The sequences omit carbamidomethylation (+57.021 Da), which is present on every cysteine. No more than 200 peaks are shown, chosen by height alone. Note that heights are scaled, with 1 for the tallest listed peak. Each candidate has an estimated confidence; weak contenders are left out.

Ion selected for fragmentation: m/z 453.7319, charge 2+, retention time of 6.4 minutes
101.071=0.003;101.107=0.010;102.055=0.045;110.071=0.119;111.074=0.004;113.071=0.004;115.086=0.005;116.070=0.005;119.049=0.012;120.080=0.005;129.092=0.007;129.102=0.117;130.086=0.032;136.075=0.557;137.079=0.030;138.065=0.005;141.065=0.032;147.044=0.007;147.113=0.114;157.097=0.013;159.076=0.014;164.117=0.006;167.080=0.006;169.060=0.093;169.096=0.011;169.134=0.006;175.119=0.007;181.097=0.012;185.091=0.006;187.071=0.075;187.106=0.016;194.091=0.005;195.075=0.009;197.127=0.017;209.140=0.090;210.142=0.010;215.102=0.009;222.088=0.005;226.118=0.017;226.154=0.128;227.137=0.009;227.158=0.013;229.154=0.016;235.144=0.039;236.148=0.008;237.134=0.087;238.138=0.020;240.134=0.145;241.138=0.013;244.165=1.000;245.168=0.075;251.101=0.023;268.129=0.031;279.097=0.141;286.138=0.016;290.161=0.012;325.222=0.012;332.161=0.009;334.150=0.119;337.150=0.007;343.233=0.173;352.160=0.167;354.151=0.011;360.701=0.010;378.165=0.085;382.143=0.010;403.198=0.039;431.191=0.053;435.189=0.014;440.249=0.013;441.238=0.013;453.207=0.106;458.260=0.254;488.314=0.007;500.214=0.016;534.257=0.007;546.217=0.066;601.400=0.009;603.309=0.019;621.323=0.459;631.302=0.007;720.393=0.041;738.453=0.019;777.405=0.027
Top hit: EGVYDVPK, 0.99
PTMs: none | Molecular formula: C41H63N9O14 | Precursor error: -0.2 ppm | Share of listed intensity explained: 75%
Ion assignments: 244.165 (y2); 136.075 (Imm-Y); 621.323 (y5); 458.260 (y4); 343.233 (y3); 279.097 (int(YD)); 226.154 (y2-H2O); 129.102 (y1-H2O); 147.113 (y1); 169.060 (b2-H2O); 378.165 (int(VYD)); 245.168 (y2 iso1); 187.071 (b2); 546.217 (b5-H2O); 431.191 (b4-H2O); 102.055 (a1); 720.393 (y6); 130.086 (y1-NH3); 268.129 (b3-H2O); 137.079 (Imm-Y iso1); 777.405 (y7); 251.101 (int(YD-CO)); 603.309 (y5-H2O); 197.127 (int(VP)); 187.106 (int(DV-CO)); 286.138 (b3); 159.076 (a2); 435.189 (int(GVYD)); 441.238 (y4-NH3); 227.158 (y2-H2O iso1); 157.097 (int(GV)); 440.249 (y4-H2O); 325.222 (y3-H2O); 360.701 (y6^2+); 101.107 (Imm-K); 227.137 (y2-NH3); 215.102 (int(DV)); 169.134 (int(VP-CO))

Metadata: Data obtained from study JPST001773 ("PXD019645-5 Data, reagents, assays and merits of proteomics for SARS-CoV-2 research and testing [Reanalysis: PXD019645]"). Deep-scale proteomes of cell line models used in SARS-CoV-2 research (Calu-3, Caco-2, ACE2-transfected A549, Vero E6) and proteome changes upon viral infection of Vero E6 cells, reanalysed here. Peptides were produced with trypsin as the protease. Mass spectrometer: Orbitrap Fusion Lumos.